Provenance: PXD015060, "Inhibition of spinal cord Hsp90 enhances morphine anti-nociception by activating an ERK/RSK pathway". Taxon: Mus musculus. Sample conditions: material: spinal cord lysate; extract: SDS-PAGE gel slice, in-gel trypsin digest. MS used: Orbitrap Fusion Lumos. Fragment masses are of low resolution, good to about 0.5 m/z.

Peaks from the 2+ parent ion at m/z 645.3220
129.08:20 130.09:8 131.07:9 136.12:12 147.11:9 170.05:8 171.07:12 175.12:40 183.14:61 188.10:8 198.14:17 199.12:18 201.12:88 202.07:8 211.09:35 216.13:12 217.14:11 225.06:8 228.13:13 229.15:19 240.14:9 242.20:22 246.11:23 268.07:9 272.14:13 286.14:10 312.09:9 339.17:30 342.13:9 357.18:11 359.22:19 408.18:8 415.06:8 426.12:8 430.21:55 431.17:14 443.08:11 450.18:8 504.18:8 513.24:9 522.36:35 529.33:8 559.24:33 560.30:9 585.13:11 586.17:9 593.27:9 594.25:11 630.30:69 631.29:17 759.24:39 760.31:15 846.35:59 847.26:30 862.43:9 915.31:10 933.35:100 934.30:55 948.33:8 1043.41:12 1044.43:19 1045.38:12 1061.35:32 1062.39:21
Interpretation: (ac)-KGESDSTLSPAR - 0.65; K(ac)GESDSTLSPAR - 0.35
Same sequence; the site is what is uncertain.
Precursor neutral mass: 1288.629 Da
Annotated peaks for the leading candidate: y1 175.12 | y2 246.11 | y4 430.21 | y8 846.35 | y9 933.35 | b1 171.07 | b2 228.13 | b3 357.18 | b5 559.24 | b10 1044.43 | b2-NH3 211.09 | b3-H2O 339.17 | b4-H2O 426.12 | y4 M+1 431.17 | b5 M+1 560.30 | y8 M+1 847.26 | y9 M+1 934.30